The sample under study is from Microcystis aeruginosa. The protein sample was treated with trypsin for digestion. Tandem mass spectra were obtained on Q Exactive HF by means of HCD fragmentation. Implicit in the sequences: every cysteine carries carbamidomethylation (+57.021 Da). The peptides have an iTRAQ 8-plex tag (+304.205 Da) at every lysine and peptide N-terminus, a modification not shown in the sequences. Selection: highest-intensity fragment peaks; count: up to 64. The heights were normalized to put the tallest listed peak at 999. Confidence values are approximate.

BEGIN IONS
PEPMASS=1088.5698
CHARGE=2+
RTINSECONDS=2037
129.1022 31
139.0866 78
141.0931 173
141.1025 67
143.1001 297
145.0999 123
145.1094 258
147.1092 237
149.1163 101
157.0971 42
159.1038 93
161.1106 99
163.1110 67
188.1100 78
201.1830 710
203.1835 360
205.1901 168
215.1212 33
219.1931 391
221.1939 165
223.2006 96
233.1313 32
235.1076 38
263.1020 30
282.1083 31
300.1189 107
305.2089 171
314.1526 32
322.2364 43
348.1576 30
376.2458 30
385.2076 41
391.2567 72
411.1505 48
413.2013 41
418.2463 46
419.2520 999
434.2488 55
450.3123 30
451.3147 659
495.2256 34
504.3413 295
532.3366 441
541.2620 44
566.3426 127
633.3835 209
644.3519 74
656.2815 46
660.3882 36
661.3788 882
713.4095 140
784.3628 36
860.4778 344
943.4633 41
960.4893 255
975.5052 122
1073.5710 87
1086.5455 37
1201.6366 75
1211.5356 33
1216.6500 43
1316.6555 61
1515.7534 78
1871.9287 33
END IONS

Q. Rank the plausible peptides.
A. NLEPSDIQN(+0.98)FFDK
Conf.: confident

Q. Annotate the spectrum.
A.
y1 +K	451.3147
y2 +D	566.3426
y3 +F	713.4095
y4 +F	860.4778
y5 +N(+0.98)	975.5052
y7 +IQ	1216.6500
y10 +PSD	1515.7534
b1 +N	419.2520
b2 +L	532.3366
b3 +E	661.3788
b6 +PSD	960.4893
b7 +I	1073.5710
b8 +Q	1201.6366
b9 +N(+0.98)	1316.6555
b3-NH3	644.3519
b6-NH3	943.4633
a1	391.2567
a2	504.3413
a3	633.3835
internal N(+0.98)F-CO	235.1076
internal N(+0.98)F	263.1020
internal PSD-H2O	282.1083
internal PSD	300.1189
internal PSDI	413.2013
internal PSDIQ	541.2620
internal PSDIQN(+0.98)	656.2815
tag ion	305.2089

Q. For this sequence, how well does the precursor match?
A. The calculated m/z is 1088.5727, so the error is -2.7 ppm.

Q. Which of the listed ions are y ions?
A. y1, y2, y3, y4, y5, y7 and y10.

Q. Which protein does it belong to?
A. Peptidase (MAE_02590, B0JM64), residues 272 to 284.

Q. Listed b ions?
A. b1, b2, b3, b6, b7, b8 and b9.